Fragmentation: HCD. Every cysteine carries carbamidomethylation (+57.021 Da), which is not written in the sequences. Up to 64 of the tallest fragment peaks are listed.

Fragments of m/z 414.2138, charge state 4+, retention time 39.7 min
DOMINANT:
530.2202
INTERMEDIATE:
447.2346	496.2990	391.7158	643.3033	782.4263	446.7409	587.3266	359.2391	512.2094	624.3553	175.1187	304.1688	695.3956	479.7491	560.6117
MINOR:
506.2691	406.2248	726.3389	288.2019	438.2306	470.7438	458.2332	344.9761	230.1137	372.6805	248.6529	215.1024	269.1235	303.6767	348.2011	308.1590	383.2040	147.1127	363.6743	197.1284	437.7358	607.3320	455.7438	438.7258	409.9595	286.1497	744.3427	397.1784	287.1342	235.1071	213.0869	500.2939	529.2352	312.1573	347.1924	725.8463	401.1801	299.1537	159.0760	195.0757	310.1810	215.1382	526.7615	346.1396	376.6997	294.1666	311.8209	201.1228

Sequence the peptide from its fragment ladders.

Converting the precursor at m/z 414.2138 (4+) to neutral mass gives 1652.826 Da.

y series, C-terminal residue first, counted from water plus a proton (19.018):
y1 175.1187: +156.1009 = R
y2 288.2019: +113.0832 = L/I
y3 359.2391: +71.0372 = A
y4 496.2990: +137.0599 = H
y5 624.3553: +128.0563 = Q
y6 695.3956: +71.0403 = A
y7 782.4263: +87.0307 = S
Last y -> MH+ (whole peptide): 871.41 = a gap, not read here

b series, read from the N-terminus, beginning at a proton (1.007):
b2 286.1497: +285.1424 = possibly E + R, or V + W
b4 530.2202: +244.0705 = possibly D + E, or M(+15.99) + P
b5 643.3033: +113.0831 = L/I
b6 744.3427: +101.0394 = T

From b 744.3427, y 782.4263 and the neutral mass: 128.07 = Q

These singly charged ions give only part of the sequence: (285.1424 Da)(244.0705 Da)LTQSAQHALR. Read L as L or I.

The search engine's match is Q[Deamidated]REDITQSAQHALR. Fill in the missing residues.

285.1424: Q[Deamidated]R, 285.144 by calculation
244.0705: ED, 244.070 by calculation
Calculated mass 1652.823 Da; observed 1652.826 Da.

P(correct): 99%
Annotated peaks: 159.0760 -> SA internal, 175.1187 -> y1, 197.1284 -> IT-H2O internal, 215.1382 -> IT internal, 230.1137 -> TQ internal, 248.6529 -> y4^2, 269.1235 -> b2-NH3, 286.1497 -> b2, 287.1342 -> QSA internal, 288.2019 -> y2, 304.1688 -> y8^3, 348.2011 -> y6^2, 359.2391 -> y3, 363.6743 -> b6-H2O^2, 372.6805 -> b6^2, 383.2040 -> y7-NH3^2, 391.7158 -> y7^2, 397.1784 -> b3-H2O, 401.1801 -> RED internal, 409.9595 -> prec-NH3^4, 446.7409 -> y8-H2O^2, 447.2346 -> y8-NH3^2, 455.7438 -> y8^2, 496.2990 -> y4, 506.2691 -> y9^2, 512.2094 -> b4-H2O, 530.2202 -> b4, 607.3320 -> y5-NH3, 624.3553 -> y5, 643.3033 -> b5, 695.3956 -> y6, 726.3389 -> b6-H2O, 744.3427 -> b6, 782.4263 -> y7